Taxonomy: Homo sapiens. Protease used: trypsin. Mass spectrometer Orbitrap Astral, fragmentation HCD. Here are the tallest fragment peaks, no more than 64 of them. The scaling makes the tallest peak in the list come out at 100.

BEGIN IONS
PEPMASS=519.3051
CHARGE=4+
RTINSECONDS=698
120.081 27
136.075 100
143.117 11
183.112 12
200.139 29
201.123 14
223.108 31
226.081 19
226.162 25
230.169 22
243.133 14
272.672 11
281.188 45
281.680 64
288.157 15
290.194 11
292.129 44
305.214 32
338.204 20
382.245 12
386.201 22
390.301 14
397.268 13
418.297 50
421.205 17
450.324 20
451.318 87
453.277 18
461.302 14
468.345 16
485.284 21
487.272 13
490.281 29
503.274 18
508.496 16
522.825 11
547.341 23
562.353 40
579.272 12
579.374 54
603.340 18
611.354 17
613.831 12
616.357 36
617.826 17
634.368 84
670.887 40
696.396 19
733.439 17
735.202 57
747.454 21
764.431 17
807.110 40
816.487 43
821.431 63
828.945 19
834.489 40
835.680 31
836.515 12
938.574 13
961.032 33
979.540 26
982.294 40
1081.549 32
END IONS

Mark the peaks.
451.318 y1 +K[+304.2071]
226.162 y1^2
579.374 y2 +Q
290.194 y2^2
836.515 y5 +SGL
764.431 y11^2
828.945 y12^2 +E
418.297 b1 +[+304.2071]-L
547.341 b2 +E
634.368 b3 +S
747.454 b4 +L
834.489 b5 +S
562.353 y2-17
281.680 y2-17^2
616.357 b3-18
816.487 b5-18
979.540 b6-18
390.301 a1
183.112 int(SL-18)
201.123 int(SL)
288.157 int(SLS)
292.129 int(YQ)
386.201 int(QLSG)
136.075 imm Y
305.214 cleaved tag

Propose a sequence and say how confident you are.
[+304.2071]-LESLSYQLSGLQK[+304.2071]
Probability correct: 99%
Also possible: -

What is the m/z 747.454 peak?
The peak at m/z 747.454 belongs to b4, i.e. the first 4 residues (LESL), charge 1+.

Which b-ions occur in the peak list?
b1, b2, b3, b4 and b5.